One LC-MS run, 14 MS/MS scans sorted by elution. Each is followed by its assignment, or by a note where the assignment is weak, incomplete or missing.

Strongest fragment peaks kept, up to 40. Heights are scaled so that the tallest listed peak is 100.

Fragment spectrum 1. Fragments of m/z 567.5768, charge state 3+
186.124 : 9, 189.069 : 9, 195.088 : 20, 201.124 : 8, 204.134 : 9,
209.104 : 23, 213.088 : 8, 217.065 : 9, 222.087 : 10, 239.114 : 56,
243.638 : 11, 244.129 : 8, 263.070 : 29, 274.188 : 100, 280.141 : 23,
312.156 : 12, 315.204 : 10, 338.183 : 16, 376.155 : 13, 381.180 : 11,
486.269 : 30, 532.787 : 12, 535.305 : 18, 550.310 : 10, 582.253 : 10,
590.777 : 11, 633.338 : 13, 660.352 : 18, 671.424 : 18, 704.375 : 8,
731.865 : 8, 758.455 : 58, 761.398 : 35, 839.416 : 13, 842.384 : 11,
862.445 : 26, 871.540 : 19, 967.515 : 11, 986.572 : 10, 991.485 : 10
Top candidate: GMAM(ox)NPVDHPMGGGEGK
Estimated probability: 45%
Runners-up: GMAMNPVDHPM(ox)GGGEGK 10%
The site of the modification is ambiguous.
Fragment matches (best match): 186.124 y2-H2O, 189.069 b2, 204.134 y2, 582.253 y12-NH3++, 590.777 y12++
Probably mixed in: THVEDKETGAFPDVR [z=3] - 239.114 b2, 274.188 y2, 338.183 b3, 486.269 y4, 633.338 y5, 704.375 y6, 761.398 y7, 862.445 y8, 991.485 y9

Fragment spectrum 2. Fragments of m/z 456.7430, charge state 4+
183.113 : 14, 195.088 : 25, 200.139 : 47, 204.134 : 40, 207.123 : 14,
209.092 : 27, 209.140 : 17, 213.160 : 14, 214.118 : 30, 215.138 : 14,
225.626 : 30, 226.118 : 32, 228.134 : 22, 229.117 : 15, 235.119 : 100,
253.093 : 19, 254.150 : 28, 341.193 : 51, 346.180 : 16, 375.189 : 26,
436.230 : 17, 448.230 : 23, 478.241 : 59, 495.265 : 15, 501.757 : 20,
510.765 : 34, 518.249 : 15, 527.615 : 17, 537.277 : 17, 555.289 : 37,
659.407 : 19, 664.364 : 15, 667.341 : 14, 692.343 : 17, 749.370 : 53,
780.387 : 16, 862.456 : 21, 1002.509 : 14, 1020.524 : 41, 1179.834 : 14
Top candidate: DKPHVNIGTIGHVDHGK
Estimated probability: 99%
Bond coverage: 10 of 16
Order not shown by the fragments: D1-K2, P3-H4, V5-N6, G8-T9, V13-D14, G16-K17
Fragment matches: 195.088 internal GH, 200.139 internal NI-CO, 204.134 y2, 207.123 internal PH-CO, 214.118 internal VN, 215.138 internal TI, 226.118 b2-H2O, 228.134 internal NI, 235.119 internal PH, 253.093 internal DH, 341.193 y3, 346.180 b6++, 375.189 y7++, 448.230 internal PHVN, 478.241 b4, 495.265 b14+++, 501.757 y10-H2O++, 510.765 y10++, 527.615 y15+++, 537.277 y5-H2O, 555.289 y5, 692.343 y6, 749.370 y7, 862.456 y8, 1002.509 y10-H2O, 1020.524 y10

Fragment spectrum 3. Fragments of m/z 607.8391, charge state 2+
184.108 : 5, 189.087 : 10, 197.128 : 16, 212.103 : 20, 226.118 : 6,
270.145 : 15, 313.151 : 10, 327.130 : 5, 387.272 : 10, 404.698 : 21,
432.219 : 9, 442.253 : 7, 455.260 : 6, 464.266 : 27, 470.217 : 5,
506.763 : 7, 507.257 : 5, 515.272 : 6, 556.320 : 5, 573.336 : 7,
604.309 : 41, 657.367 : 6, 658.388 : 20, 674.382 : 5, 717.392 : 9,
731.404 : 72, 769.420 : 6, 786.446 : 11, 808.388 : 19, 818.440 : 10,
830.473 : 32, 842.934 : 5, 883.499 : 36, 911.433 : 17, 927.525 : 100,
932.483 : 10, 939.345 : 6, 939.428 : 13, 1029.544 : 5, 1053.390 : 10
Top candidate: STVPVGTADLVR
Estimated probability: 99%
Bond coverage: 7 of 11
Order not shown by the fragments: S1-T2, A8-D9, L10-R12
Fragment matches: 189.087 b2, 197.128 internal VP, 270.145 b3-H2O, 387.272 y3, 455.260 y9-H2O++, 464.266 y9++, 573.336 y5, 674.382 y6, 731.404 y7, 830.473 y8, 927.525 y9
Probably mixed in: HMRPTQGMPQGAIIER [z=3] - 658.388 y6, 786.446 y7, 808.388 b7, 883.499 y8, 939.428 b8

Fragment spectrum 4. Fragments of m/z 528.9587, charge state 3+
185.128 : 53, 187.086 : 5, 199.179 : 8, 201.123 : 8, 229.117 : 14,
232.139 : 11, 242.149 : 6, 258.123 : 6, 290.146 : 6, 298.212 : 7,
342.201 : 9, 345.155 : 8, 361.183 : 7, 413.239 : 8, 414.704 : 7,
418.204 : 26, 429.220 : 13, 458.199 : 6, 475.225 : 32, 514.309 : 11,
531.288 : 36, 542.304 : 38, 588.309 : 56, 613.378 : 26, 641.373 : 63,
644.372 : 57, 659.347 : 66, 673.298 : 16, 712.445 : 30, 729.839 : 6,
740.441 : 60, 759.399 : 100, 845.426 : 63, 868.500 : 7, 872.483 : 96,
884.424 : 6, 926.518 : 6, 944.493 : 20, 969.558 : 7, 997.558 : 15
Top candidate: RGQSLVVWAINEGR
Estimated probability: 99%
Bond coverage: 9 of 13
Order not shown by the fragments: R1-S4, G13-R14
Fragment matches: 185.128 internal AI, 201.123 internal SL, 232.139 y2, 258.123 internal WA, 361.183 y3, 414.704 y7-NH3++, 429.220 b4, 458.199 y4-NH3, 475.225 y4, 514.309 a5, 542.304 b5, 588.309 y5, 613.378 a6, 641.373 b6, 659.347 y6, 712.445 a7, 740.441 b7, 845.426 y7, 926.518 b8, 944.493 y8, 969.558 a9, 997.558 b9

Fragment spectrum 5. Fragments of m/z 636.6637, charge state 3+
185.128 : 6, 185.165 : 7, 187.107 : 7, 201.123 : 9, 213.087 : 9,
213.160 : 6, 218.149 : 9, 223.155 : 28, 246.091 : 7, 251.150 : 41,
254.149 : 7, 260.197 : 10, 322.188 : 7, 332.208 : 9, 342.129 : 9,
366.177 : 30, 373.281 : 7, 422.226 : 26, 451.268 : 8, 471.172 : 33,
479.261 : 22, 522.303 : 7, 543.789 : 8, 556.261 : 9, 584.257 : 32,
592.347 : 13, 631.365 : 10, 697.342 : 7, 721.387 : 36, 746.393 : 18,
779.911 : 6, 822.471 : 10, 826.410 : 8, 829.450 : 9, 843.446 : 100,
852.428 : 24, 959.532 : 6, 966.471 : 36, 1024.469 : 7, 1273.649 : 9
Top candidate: IDHIIEMNVPDEEIIK
Estimated probability: 99%
Bond coverage: 11 of 15
Order not shown by the fragments: I1-H3, I15-K16
Fragment matches: 201.123 a2, 213.087 internal PD, 246.091 internal MN, 260.197 y2, 342.129 internal PDE, 366.177 b3, 373.281 y3, 422.226 y7++, 471.172 internal PDEE, 479.261 b4, 584.257 internal PDEEI, 592.347 b5, 631.365 y5, 697.342 internal PDEEII, 721.387 b6, 746.393 y6, 843.446 y7, 852.428 b7, 966.471 b8
Probably mixed in: HLVTAIANEHYISQLAK [z=3] - 218.149 y2, 251.150 b2, 451.268 b4, 522.303 b5, 822.471 y7, 959.532 y8, 1273.649 y11

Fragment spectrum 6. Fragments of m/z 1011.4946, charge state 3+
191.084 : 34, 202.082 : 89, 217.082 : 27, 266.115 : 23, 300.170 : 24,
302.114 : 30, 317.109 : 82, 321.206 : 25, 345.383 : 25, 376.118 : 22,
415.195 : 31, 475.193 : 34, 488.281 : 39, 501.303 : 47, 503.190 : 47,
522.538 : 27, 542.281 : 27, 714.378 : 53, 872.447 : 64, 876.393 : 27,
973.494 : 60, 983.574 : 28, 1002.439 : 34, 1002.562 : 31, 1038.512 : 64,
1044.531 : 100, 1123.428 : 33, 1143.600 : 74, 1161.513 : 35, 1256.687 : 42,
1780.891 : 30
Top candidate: NSDWIIDLGPEGGNGGGHIVATGTPEEIAR
Estimated probability: 90%
Bond coverage: 11 of 29
Order not shown by the fragments: N1-S2, I5-L8, G9-H18, G23-T24, P25-E26, E27-R30
Fragment matches: 202.082 b2, 300.170 internal WI, 302.114 internal DW, 317.109 b3, 415.195 internal DWI, 475.193 a4, 488.281 y4, 503.190 b4, 714.378 y6, 872.447 y8, 973.494 y9, 1038.512 y22++, 1044.531 y10, 1143.600 y11, 1256.687 y12

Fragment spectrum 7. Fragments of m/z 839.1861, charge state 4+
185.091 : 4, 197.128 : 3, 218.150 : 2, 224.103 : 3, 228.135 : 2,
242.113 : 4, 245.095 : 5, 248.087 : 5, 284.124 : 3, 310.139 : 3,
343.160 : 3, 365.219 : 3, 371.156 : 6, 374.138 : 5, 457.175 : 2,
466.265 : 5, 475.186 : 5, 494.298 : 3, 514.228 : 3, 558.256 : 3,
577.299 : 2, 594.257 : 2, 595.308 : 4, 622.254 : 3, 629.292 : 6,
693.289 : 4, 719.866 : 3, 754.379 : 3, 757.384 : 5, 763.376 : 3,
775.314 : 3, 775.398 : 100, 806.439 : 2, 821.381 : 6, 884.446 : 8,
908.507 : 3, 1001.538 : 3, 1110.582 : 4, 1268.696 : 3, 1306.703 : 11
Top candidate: AGLSDKVTHVSTGGGASLEFLEGKELPGIAALND
Estimated probability: 60%
Fragment matches: 248.087 y2, 343.160 y3-H2O, 719.866 b16++, 754.379 b17-H2O++, 763.376 b17++, 884.446 b19++

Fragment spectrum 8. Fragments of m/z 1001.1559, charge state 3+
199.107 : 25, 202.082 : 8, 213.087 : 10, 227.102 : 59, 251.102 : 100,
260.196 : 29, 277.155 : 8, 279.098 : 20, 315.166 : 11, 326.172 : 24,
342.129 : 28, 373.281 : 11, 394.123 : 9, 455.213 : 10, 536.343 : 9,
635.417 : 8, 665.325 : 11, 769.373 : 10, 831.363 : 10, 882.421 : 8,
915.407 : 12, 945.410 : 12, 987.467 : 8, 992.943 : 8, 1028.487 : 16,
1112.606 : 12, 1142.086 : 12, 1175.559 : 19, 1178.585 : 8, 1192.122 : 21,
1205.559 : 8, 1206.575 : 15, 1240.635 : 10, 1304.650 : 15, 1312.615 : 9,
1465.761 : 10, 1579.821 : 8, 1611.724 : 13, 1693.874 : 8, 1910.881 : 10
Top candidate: DYDPEVESNIFINPERGDFEVYILK
Estimated probability: 90%
Bond coverage: 9 of 24
Order not shown by the fragments: D1-Y2, P4-V6, E7-I12, P14-E20, L24-K25
Fragment matches: 251.102 a2, 260.196 y2, 279.098 b2, 315.166 internal SNI, 326.172 internal PEV, 342.129 internal DPE, 373.281 y3, 394.123 b3, 455.213 internal PEVE, 536.343 y4, 635.417 y5, 1142.086 y19++, 1304.650 y22++, 1465.761 y12, 1579.821 y13

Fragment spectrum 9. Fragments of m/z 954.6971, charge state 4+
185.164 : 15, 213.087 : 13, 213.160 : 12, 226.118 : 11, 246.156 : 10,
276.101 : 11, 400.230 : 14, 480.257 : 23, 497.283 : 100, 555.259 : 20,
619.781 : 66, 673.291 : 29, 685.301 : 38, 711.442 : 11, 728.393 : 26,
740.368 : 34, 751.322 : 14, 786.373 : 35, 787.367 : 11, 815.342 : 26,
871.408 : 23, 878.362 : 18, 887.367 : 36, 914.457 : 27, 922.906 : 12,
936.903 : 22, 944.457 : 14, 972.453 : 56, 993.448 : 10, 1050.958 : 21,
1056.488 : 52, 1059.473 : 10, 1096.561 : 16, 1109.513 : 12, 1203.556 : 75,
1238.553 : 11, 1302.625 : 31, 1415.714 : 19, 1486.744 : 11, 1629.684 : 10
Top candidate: TREGNDLWHEMMESGVIDKTALVFGQMNEPPGAR
Estimated probability: 90%
Bond coverage: 21 of 33
Order not shown by the fragments: T1-D6, M12-E13, S14-G15, K19-T20, G25-Q26, N28-E29, P31-G32, A33-R34
Fragment matches: 185.164 internal VI-CO, 213.160 internal VI, 226.118 internal PGA, 246.156 y2, 400.230 y4, 480.257 y5-NH3, 497.283 y5, 555.259 b9++, 619.781 b10++, 673.291 b6, 685.301 b11++, 740.368 y7, 786.373 b7, 815.342 b13++, 871.408 y8, 878.362 b15-H2O++, 887.367 b15++, 936.903 b16++, 944.457 a8, 972.453 b8, 993.448 b17++, 1050.958 b18++, 1056.488 y10, 1109.513 b9, 1203.556 y11, 1238.553 b10, 1302.625 y12, 1415.714 y13, 1486.744 y14, 1629.684 b13

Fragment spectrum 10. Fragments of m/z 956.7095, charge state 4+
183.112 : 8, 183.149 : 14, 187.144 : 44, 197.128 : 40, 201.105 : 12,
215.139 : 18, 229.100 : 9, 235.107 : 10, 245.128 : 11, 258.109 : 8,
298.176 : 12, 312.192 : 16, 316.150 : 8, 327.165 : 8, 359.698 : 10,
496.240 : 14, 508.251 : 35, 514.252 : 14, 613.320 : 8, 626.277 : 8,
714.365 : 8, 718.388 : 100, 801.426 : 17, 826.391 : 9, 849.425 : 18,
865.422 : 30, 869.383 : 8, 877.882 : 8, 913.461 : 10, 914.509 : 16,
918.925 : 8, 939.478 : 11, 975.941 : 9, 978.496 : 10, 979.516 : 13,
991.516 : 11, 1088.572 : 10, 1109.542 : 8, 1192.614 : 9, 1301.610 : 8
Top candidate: TLPVPMM(ox)NVLNGGAHADNTVDFQEFMIM(ox)PIGFER
Estimated probability: 20%
Runners-up: TLPVPM(ox)MNVLNGGAHADNTVDFQEFMIM(ox)PIGFER 20%; TLPVPMMNVLNGGAHADNTVDFQEFM(ox)IM(ox)PIGFER 5%
The site of the modification is ambiguous.
Fragment matches (best match): 187.144 a2, 197.128 b2-H2O, 201.105 internal PM-CO, 215.139 b2, 229.100 internal PM, 258.109 internal QE, 312.192 b3, 316.150 internal TVD, 359.698 y6++, 508.251 y4, 718.388 y6, 801.426 y7-CH4SO, 865.422 y7, 914.509 y8-CH4SO, 978.496 y8, 1109.542 y9, 1192.614 y10-CH4SO

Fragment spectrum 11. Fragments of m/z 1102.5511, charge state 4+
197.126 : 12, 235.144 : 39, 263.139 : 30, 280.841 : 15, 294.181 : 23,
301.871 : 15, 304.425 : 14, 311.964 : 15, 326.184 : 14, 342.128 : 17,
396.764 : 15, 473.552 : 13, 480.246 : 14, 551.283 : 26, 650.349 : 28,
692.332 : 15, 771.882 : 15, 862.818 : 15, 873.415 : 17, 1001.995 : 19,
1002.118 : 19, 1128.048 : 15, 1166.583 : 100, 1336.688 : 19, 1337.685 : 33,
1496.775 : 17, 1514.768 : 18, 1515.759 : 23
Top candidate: VYLGYQYLYHTLPDEISPSSFQAGVEIGLPANAYVAADFK
Estimated probability: 60%
Fragment matches: 235.144 a2, 263.139 b2, 294.181 y2, 342.128 internal PDE, 480.246 y4, 551.283 y5, 650.349 y6, 692.332 b11-H2O++, 1166.583 y11, 1336.688 y13, 1514.768 b12, 1515.759 b12 13C

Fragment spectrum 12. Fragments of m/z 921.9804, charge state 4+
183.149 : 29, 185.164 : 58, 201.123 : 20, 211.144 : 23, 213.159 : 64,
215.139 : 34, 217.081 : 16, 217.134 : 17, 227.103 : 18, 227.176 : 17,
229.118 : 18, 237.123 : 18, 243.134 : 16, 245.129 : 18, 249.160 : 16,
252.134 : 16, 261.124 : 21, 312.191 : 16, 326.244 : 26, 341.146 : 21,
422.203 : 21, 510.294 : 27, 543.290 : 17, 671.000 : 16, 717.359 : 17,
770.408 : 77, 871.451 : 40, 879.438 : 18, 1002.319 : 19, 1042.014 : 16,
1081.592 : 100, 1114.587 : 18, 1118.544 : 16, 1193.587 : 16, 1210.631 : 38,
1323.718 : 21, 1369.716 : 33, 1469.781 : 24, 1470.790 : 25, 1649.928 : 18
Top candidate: VILVNSNPATIM(ox)TDIELADATYIEPITPYYVTK
Estimated probability: 90%
Bond coverage: 8 of 32
Order not shown by the fragments: V1-I2, V4-Y22, P25-I26, P28-Y29, Y30-K33
Fragment matches: 183.149 internal PI-CO, 185.164 a2, 201.123 internal VT, 211.144 internal PI, 213.159 b2, 215.139 internal TI, 217.081 internal TD, 227.103 internal EP, 227.176 internal IL, 229.118 internal DI, 243.134 internal IE, 261.124 internal PY, 312.191 internal PIT, 326.244 b3, 510.294 y4, 770.408 y6, 871.451 y7, 1081.592 y9, 1210.631 y10, 1323.718 y11

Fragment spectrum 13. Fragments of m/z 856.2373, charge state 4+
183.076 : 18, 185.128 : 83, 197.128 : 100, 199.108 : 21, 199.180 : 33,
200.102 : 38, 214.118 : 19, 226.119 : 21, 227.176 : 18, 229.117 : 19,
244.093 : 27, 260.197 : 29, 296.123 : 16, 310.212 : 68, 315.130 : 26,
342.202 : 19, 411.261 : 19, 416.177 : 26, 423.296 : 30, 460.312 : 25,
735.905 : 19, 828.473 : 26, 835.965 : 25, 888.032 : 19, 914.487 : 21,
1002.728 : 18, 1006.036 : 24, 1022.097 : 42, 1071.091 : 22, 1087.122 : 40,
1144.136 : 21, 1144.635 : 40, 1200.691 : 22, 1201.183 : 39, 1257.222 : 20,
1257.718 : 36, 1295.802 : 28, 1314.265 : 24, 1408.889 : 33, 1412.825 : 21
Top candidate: AIAQDTPVILLDEPTAHLDLPNRLEIISLLK
Estimated probability: 90%
Bond coverage: 8 of 30
Order not shown by the fragments: A1-I2, A3-I9, D12-E13, P14-D19, P21-I27, S28-L29, L30-K31
Fragment matches: 185.128 b2, 260.197 y2, 310.212 internal PVI, 315.130 internal AQD, 342.202 internal LLD, 411.261 internal TPVI, 416.177 internal AQDT, 423.296 internal PVIL, 460.312 y4, 1022.097 y18++, 1144.136 y20++, 1144.635 y20++ 13C, 1257.222 y22++, 1257.718 y22++ 13C, 1295.802 y11, 1408.889 y12

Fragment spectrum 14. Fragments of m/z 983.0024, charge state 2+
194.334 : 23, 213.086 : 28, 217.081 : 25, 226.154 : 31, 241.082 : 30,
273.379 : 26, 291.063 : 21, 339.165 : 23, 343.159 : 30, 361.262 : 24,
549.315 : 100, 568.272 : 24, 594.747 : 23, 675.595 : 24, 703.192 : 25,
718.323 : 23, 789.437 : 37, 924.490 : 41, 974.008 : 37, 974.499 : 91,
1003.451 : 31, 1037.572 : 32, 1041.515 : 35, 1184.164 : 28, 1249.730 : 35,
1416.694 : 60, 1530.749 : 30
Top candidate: EEEGRDVLLFIDNIFR
Estimated probability: 90%
Bond coverage: 6 of 15
Order not shown by the fragments: G4-D6, V7-L8, F10-D12, I14-R16
Fragment matches: 241.082 b2-H2O, 343.159 internal IDN, 549.315 y4, 789.437 y13++, 924.490 y7, 974.008 p-H2O++, 974.499 p-NH3++, 1037.572 y8, 1041.515 b9, 1249.730 y10, 1416.694 b12, 1530.749 b13

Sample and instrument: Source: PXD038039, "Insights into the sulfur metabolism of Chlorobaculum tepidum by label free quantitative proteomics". This sample is of Chlorobaculum tepidum TLS origin. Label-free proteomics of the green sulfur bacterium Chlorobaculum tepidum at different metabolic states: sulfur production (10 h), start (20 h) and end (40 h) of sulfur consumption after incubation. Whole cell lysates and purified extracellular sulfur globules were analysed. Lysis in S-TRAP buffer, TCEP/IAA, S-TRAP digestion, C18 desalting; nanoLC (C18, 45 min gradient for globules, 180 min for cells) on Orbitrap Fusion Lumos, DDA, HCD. Sample details: material: whole cell lysate; time: 20 hours post incubation. Proteolysis: trypsin. Which fragmentation method? HCD.